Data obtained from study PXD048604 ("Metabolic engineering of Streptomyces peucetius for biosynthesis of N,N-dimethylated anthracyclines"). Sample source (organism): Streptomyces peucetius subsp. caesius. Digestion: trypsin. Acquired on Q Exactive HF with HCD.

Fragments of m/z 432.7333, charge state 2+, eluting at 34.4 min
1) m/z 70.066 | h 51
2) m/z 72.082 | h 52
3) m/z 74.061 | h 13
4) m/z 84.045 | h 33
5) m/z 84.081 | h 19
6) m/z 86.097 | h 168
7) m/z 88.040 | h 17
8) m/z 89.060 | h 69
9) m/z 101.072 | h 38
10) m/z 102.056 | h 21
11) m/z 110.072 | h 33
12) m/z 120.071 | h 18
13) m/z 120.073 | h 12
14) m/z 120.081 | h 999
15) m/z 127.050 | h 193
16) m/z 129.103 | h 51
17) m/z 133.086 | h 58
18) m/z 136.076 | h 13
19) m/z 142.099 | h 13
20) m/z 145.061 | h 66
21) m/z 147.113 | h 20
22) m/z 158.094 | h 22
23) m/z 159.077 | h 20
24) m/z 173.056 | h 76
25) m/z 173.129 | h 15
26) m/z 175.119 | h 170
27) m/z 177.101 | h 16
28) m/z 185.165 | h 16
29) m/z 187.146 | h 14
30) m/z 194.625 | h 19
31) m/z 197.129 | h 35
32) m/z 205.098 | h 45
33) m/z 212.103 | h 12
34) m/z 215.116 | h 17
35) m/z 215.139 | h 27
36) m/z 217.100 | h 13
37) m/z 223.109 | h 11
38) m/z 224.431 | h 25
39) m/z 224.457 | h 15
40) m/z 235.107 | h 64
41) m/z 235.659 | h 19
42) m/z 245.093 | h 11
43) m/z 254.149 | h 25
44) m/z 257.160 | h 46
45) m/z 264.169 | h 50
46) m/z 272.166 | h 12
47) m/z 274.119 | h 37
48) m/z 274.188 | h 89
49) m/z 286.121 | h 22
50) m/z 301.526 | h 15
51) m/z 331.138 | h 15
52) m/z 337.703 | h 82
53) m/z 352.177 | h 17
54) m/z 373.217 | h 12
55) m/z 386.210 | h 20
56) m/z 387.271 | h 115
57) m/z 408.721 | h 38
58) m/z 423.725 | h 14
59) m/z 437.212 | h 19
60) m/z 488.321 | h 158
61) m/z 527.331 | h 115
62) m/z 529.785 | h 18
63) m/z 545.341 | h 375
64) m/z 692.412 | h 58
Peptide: GDFGTIVR, very high
Modified residues: none
Calculated mass: 863.4501 Da
Matched intensity: 72%
Backbone bonds with an ion: 6 of 7
Protein: Nucleoside diphosphate kinase (ndk, A0ABY6I815)
Species: Streptomyces peucetius
Precursor neutral mass: 863.452 Da
Order not shown by the fragments: G1-D2
Peaks accounted for:
- 120.08: immonium F
- 545.34: y5
- 175.12: y1
- 86.10: immonium L/I
- 488.32: y4
- 527.33: y5-H2O
- 387.27: y3
- 274.19: y2
- 337.70: y6-H2O(2+)
- 173.06: b2
- 145.06: a2
- 692.41: y6
- 72.08: immonium V
- 264.17: y5-H2O(2+)
- 257.16: y2-NH3
- 205.10: internal-FG
- 197.13: internal-TI-H2O
- 215.14: internal-TI
- 158.09: y1-NH3
- 159.08: internal-GT
- 235.66: y4-H2O(2+)
- 88.04: immonium D
- 423.73: p-H2O(2+)
- 187.15: internal-TI-CO
- 74.06: immonium T